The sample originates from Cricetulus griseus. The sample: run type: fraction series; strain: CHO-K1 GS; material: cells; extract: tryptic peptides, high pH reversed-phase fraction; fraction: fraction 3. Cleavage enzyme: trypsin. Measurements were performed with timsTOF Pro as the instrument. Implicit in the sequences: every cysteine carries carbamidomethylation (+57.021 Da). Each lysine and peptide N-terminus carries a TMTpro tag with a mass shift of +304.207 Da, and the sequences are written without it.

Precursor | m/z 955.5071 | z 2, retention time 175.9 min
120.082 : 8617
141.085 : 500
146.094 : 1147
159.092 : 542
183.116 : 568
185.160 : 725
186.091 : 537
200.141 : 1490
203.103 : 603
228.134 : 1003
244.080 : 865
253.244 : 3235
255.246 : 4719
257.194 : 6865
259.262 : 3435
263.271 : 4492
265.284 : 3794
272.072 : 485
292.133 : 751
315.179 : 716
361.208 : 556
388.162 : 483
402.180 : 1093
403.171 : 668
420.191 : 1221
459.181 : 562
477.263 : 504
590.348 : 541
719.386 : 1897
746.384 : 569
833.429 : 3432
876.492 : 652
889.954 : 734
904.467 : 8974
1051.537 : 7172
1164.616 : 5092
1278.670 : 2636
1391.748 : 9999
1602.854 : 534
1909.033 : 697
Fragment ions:
mz,ion
120.082,imm F
200.141,internal-LN-CO
228.134,internal-LN
292.133,y2
388.162,internal-VQC
402.180,y3-H2O
403.171,y3-NH3
420.191,y3
477.263,b2
590.348,b3
719.386,b4
746.384,y6
833.429,b5
904.467,b6
1051.537,b7
1164.616,b8
1278.670,b9
1391.748,b10
Rank 1: GDLENAFLNLVQCI - 99%
Calculated monoisotopic mass: 1908.9940 Da | Explained intensity: 60% | Backbone bonds with an ion: 11 of 13 | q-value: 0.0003 | Taxon: Cricetulus griseus | Residues whose order the peaks leave open: G1-D2, C13-I14